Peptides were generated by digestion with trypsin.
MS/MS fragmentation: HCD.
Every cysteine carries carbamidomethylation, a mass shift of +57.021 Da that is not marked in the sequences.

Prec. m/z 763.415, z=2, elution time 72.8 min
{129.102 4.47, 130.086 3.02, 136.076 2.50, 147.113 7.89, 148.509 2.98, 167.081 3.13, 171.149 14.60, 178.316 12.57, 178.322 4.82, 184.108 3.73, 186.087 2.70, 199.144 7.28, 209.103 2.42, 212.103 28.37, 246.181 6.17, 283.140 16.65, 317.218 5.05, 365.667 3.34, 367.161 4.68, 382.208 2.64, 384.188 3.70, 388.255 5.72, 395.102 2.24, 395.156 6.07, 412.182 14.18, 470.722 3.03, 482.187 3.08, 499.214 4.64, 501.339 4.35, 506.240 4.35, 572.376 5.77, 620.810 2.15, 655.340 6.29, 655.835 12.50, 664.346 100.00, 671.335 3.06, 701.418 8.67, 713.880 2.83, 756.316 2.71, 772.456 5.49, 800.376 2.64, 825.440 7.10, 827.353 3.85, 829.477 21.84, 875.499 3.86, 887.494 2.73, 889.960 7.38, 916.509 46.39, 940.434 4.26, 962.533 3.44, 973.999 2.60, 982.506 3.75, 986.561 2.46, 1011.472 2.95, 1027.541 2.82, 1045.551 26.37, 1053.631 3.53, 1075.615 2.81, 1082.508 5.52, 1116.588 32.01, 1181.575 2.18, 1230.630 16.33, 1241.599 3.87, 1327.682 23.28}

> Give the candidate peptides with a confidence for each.
#1 VVPNAESGAEALAAVK (very strong, 99%)

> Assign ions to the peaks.
129.102 y1-H2O, 130.086 y1-NH3, 147.113 y1, 171.149 a2, 184.108 int PN-CO, 186.087 int NA, 199.144 b2, 212.103 int PN, 246.181 y2, 283.140 int PNA, 317.218 y3, 382.208 int VPNA, 388.255 y4, 412.182 int PNAE, 499.214 int PNAES, 501.339 y5, 572.376 y6, 655.340 y14-H2O²⁺, 655.835 y14-NH3²⁺, 664.346 y14²⁺, 701.418 y7, 713.880 y15²⁺, 772.456 y8, 829.477 y9, 916.509 y10, 1027.541 y11-H2O, 1045.551 y11, 1116.588 y12, 1230.630 y13, 1327.682 y14

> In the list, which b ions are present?
b2.

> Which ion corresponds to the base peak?
m/z 664.346 is due to y14²⁺, that is, the last 14 residues (PNAESGAEALAAVK), charge 2+.